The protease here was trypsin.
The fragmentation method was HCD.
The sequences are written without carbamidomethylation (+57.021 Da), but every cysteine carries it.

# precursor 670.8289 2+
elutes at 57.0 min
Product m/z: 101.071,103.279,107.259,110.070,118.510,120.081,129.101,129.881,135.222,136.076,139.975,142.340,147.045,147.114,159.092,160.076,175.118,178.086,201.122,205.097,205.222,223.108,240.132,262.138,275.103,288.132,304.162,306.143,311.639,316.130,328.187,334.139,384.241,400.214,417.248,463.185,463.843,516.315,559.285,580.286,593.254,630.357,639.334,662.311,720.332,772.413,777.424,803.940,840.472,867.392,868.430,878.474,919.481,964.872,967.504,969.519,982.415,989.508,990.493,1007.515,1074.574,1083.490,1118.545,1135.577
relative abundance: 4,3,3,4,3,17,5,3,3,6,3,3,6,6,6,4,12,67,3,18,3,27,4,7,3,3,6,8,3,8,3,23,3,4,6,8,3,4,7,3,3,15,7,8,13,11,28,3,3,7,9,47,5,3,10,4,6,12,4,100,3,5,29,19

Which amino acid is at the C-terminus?
Arginine, symbol R.

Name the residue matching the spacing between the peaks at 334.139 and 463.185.
The spacing of 129.046 matches glutamate (E), whose residue mass is 129.043.

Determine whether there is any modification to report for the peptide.
Yes. Modification list: acetylation on the N-terminus.

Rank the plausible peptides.
(ac)-YQETFNVIER
Reliability: 0.99

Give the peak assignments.
1007.515: y8, 178.086: a1, 878.474: y7, 1118.545: y9-NH3, 777.424: y6, 334.139: b2, 1135.577: y9, 120.081: imm. F, 630.357: y5, 175.118: y1, 989.508: y8-H2O, 662.311: precursor-NH3++, 316.130: b2-H2O, 306.143: a2, 463.185: b3, 559.285: y9-H2O++, 136.076: imm. Y, 417.248: y3, 304.162: y2, 101.071: imm. Q, 516.315: y4, 990.493: y8-NH3

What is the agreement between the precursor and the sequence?
The calculated value is m/z 670.8277, and the resulting error is +1.8 ppm.

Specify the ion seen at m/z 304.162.
You are looking at y2 at m/z 304.162, which corresponds to the last 2 residues (ER), charge 1+.